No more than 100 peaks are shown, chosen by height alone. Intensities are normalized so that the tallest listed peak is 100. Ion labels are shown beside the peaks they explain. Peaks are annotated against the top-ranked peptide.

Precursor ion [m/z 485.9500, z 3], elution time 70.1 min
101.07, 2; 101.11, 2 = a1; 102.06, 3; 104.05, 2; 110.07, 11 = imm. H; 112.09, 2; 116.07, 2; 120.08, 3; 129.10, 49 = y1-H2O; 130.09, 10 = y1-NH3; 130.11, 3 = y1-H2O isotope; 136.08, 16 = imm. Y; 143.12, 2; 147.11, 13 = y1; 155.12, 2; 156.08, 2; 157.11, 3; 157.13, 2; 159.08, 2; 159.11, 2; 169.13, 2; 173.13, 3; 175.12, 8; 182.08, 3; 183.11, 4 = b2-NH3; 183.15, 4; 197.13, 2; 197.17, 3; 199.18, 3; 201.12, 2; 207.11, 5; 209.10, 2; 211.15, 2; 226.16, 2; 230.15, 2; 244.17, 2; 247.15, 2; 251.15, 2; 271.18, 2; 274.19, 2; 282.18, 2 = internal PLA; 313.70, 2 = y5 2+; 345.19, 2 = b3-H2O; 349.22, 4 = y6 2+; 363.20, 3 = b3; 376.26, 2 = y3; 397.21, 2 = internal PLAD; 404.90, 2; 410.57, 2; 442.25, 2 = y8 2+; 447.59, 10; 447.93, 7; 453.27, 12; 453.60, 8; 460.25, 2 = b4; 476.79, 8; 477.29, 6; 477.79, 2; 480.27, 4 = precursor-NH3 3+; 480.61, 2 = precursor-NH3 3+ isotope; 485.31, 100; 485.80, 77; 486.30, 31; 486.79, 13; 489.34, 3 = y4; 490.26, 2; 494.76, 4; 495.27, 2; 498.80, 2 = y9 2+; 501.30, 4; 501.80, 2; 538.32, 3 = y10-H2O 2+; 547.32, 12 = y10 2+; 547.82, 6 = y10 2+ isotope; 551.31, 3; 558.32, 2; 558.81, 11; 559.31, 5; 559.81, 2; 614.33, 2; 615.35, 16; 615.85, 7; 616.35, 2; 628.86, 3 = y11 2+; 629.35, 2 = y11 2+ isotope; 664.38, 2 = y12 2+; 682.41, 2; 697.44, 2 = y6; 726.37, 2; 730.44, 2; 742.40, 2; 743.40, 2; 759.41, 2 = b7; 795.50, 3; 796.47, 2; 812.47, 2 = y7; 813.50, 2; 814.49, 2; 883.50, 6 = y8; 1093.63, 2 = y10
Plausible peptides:
#1 KAYPLADAHLTKK (0.99)
PTMs: none; Molecular formula: C67H110N18O18; Organism: Homo sapiens; Observed mass: 1454.828 Da; Order taken from the database: T11-K12

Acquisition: The biological material was derived from Homo sapiens. Sample conditions: material: glioblastoma cell line cells. Fragmentation was carried out by HCD.